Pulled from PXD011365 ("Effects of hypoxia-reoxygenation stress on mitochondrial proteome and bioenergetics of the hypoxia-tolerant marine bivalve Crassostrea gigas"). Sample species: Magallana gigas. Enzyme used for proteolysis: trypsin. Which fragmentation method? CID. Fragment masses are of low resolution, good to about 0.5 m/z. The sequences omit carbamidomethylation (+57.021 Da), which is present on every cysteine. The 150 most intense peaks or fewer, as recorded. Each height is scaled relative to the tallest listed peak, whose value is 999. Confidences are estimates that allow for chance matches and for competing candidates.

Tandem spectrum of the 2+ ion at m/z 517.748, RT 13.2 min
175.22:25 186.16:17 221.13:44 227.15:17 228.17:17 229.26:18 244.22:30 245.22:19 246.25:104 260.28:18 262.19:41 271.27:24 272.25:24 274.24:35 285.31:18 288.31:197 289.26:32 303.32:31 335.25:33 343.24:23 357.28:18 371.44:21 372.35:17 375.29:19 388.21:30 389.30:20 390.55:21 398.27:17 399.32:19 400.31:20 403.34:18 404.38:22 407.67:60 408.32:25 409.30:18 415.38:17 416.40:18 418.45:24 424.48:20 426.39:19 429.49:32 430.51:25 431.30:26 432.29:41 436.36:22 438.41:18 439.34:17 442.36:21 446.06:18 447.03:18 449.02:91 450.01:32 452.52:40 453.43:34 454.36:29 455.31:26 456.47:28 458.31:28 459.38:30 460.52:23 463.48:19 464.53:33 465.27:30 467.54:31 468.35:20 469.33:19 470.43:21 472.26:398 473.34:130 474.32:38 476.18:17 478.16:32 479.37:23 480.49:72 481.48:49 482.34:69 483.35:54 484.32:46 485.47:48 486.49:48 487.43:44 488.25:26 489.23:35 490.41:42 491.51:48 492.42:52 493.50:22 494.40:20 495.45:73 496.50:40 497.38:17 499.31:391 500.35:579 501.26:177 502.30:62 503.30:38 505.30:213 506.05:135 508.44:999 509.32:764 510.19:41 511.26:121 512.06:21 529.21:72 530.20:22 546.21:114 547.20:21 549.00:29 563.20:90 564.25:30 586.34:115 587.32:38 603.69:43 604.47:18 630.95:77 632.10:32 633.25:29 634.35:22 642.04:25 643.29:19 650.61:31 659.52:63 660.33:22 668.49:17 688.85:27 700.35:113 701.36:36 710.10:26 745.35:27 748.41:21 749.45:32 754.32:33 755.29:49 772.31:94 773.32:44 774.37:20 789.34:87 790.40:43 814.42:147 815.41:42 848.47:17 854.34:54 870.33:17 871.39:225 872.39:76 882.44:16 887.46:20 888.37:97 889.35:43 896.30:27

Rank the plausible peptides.
  YGNNNPEVK (0.99)

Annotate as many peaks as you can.
508.44 is p-H2O²⁺, 472.26 is y4, 871.39 is y8, 814.42 is y7, 473.34 is y4 isotope, 586.34 is y5, 546.21 is b5-NH3, 700.35 is y6, 246.25 is y2, 888.37 is b8, 772.31 is b7-NH3, 449.02 is b4, 563.20 is b5, 789.34 is b7, 872.39 is y8 isotope, 773.32 is b7-NH3 isotope, 221.13 is b2, 790.40 is b7 isotope, 889.35 is b8 isotope, 815.41 is y7 isotope, 587.32 is y5 isotope, 701.36 is y6 isotope, 450.01 is b4 isotope, 564.25 is b5 isotope, 547.20 is b5-NH3 isotope

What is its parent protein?
Organic cation transporter protein (CGI_10015872, K1R3T8), residues 720 to 728; it is shared, with other genes numbering 3.

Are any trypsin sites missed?
No site was missed.

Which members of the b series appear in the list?
b2, b4, b5, b7 and b8.

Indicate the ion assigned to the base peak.
The m/z 508.44 peak is p-H2O²⁺, meaning the whole peptide after loss of water.